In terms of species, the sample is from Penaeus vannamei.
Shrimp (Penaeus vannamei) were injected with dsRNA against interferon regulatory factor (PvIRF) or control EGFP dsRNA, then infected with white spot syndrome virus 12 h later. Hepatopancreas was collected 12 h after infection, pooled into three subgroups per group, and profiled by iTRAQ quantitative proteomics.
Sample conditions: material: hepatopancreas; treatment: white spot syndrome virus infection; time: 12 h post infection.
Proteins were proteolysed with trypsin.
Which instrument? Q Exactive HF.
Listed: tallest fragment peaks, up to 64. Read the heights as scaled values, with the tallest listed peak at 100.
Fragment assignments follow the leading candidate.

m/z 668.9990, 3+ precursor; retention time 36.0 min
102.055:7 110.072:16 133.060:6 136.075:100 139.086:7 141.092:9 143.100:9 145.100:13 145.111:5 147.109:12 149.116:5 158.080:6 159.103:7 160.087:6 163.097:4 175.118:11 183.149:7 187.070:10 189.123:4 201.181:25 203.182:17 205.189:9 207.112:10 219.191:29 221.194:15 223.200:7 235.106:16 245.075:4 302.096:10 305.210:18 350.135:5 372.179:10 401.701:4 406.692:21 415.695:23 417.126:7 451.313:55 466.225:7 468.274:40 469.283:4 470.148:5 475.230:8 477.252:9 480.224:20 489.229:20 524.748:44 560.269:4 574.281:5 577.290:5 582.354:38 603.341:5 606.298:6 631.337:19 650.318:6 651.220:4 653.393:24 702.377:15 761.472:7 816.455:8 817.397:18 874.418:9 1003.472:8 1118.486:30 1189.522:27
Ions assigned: 451.313: y(1)+, 582.354: y(2)+, 653.393: y(3)+, 816.455: y(4)+, 468.274: b(1)+, 631.337: b(2)+, 702.377: b(3)+, 817.397: b(4)+, 874.418: b(5)+, 1003.472: b(6)+, 1118.486: b(7)+, 1189.522: b(8)+, 603.341: a(2)+, 187.070: internal AD, 207.112: internal YA-CO, 235.106: internal YA, 245.075: internal ED, 302.096: internal DGE, 350.135: internal YAD, 102.055: imm(E), 136.075: imm(Y), 305.210: tag ion
Interpretation: [iTRAQ8plex]-YYADGEDAYAMK[iTRAQ8plex] [0.99]
Elemental formula: C76[13C]14H133N19[15N]2O28S
Mass error: -0.4 ppm
Intensity explained: 52%
Bond coverage: 11 of 11
Neutral mass: 2003.975 Da